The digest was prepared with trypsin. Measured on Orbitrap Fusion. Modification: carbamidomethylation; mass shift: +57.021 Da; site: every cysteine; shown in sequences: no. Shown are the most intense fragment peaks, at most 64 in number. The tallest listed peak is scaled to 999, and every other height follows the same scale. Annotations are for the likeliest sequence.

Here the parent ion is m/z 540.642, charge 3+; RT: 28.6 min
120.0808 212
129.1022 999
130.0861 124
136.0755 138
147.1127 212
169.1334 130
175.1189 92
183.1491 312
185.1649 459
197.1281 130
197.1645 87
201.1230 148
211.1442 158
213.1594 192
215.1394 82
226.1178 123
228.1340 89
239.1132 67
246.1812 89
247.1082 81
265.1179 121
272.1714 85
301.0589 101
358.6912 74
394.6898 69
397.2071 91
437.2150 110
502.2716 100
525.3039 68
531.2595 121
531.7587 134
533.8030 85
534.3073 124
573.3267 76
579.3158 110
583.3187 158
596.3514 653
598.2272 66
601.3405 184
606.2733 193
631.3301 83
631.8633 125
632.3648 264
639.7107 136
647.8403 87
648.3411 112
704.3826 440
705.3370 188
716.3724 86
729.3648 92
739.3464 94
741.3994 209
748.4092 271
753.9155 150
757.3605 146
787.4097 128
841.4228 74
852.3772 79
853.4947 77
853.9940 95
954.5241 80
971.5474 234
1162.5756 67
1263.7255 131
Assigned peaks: 129.1022 -> y1-H2O+, 130.0861 -> y1-NH3+, 147.1127 -> y1+, 185.1649 -> a2+, 213.1594 -> b2+, 246.1812 -> y2+, 437.2150 -> int(LEGH), 583.3187 -> y10++, 631.3301 -> b11++, 647.8403 -> y11++, 648.3411 -> y11++ isotope, 704.3826 -> y12++, 753.9155 -> y13++, 954.5241 -> y8-NH3+, 971.5474 -> y8+
Best candidate: LVLEGHPERETIVK
Reliability: secure, 99%
Modifications: none
Formula: C72H122N20O22
Share of listed intensity explained: 35%
Cleavages seen: 8 of 13
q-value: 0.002
Order not fixed by the main ion series: G5-H6, P7-T11